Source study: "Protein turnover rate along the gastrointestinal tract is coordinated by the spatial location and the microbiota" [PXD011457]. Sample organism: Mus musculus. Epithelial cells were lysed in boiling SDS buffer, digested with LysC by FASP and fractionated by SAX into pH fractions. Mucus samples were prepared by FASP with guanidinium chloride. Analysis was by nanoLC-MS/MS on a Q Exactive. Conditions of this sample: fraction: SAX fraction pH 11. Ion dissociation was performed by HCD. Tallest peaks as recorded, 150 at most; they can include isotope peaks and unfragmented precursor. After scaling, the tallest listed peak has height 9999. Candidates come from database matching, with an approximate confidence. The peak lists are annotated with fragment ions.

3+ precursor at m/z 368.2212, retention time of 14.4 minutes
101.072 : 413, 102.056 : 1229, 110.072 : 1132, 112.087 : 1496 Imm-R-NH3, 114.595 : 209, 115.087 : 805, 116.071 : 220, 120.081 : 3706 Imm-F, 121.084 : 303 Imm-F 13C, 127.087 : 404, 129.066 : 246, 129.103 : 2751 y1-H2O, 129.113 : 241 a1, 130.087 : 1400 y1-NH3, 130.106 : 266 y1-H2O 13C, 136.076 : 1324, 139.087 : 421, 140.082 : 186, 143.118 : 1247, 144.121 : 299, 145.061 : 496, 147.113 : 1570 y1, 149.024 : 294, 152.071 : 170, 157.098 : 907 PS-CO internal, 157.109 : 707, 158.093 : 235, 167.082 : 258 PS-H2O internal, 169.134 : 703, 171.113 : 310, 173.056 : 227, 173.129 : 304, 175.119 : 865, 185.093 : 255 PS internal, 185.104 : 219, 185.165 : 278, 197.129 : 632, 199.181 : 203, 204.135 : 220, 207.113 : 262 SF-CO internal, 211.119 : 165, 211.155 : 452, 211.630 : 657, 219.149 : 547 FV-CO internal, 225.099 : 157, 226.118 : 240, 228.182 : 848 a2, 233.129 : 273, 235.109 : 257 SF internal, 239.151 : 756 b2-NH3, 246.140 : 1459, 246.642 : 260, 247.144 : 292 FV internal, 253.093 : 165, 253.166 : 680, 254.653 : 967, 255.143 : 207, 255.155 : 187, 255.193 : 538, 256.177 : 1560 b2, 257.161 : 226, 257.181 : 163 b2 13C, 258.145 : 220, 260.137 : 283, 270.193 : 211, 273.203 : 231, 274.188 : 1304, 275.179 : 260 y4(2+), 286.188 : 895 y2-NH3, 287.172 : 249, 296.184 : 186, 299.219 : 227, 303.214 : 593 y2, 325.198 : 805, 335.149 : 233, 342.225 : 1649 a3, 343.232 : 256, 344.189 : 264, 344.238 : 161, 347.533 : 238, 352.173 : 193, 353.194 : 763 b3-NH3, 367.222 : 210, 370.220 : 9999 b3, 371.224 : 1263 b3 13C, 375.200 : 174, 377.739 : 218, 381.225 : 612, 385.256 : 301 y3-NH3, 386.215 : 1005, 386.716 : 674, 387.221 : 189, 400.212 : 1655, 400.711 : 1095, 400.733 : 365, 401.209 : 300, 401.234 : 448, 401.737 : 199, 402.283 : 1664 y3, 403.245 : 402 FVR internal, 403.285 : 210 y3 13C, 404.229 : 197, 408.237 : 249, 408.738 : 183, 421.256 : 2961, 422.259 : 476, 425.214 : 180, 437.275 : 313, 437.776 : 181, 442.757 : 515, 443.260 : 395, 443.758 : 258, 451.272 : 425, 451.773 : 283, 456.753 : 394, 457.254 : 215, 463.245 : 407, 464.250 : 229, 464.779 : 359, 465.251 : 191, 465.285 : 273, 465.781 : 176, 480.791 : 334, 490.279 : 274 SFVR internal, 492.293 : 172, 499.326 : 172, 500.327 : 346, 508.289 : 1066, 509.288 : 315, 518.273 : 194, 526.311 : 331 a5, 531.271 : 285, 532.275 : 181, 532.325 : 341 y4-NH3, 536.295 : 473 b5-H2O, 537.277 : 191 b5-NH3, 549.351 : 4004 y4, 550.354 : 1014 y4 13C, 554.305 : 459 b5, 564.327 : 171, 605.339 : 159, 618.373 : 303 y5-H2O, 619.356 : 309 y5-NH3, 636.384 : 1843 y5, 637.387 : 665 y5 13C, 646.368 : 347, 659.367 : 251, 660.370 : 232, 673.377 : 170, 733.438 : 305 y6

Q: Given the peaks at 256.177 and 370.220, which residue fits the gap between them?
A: Subtraction gives 114.043, which matches the residue mass of asparagine (N) (114.043).

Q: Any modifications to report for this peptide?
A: The answer is no.

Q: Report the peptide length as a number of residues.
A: The peptide is 9 residues long.

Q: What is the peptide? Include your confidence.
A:
* RVNPSFVRK 0.99

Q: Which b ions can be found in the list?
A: b2, b3 and b5.

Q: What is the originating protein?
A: Unconventional myosin-Va (Myo5c, E9Q1F5), residues 1682 to 1690.

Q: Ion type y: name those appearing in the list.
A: y1, y2, y3, y4, y5 and y6.

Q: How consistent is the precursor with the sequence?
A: Theoretical m/z 368.2208; mass error +1.0 ppm.